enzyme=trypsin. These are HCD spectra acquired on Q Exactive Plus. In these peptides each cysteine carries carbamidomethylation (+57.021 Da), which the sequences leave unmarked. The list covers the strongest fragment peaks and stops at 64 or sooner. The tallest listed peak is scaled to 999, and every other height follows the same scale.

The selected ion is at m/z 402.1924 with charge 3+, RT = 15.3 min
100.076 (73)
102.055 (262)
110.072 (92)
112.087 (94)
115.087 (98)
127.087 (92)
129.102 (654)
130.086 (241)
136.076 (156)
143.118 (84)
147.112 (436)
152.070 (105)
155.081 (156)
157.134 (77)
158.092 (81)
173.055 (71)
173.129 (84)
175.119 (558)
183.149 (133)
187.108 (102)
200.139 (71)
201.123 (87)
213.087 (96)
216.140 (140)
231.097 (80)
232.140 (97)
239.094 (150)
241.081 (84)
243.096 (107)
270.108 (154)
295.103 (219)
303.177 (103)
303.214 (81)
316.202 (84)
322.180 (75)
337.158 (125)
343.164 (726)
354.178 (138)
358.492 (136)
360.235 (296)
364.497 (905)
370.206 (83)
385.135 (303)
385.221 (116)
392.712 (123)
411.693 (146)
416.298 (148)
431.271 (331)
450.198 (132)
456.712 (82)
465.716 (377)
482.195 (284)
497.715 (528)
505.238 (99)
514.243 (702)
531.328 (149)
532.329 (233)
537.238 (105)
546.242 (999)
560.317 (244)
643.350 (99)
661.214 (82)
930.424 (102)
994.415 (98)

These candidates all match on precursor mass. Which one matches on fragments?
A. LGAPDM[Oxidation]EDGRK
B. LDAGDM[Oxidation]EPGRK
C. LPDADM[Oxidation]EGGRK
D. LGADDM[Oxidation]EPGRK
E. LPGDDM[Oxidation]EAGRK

Option E, LPGDDM[Oxidation]EAGRK.

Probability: 0.99
Marked peaks: imm(E) = 102.055 | imm(R-NH3) = 112.087 | y1-H2O+ = 129.102 | y1-NH3+ = 130.086 | y1+ = 147.112 | a2+ = 183.149 | y4++ = 216.140 | internal PGD = 270.108 | y2+ = 303.214 | y6-CH4SO++ = 322.180 | y6++ = 354.178 | y3+ = 360.235 | y10+++ = 364.497 | internal PGDD = 385.135 | y7++ = 411.693 | y4+ = 431.271 | y9-CH4SO++ = 465.716 | y9++ = 497.715 | y10-CH4SO++ = 514.243 | y10-H2O++ = 537.238 | y10++ = 546.242 | y5+ = 560.317 | y6-CH4SO+ = 643.350 | internal PGDDM[Oxidation]E = 661.214 | y9-CH4SO+ = 930.424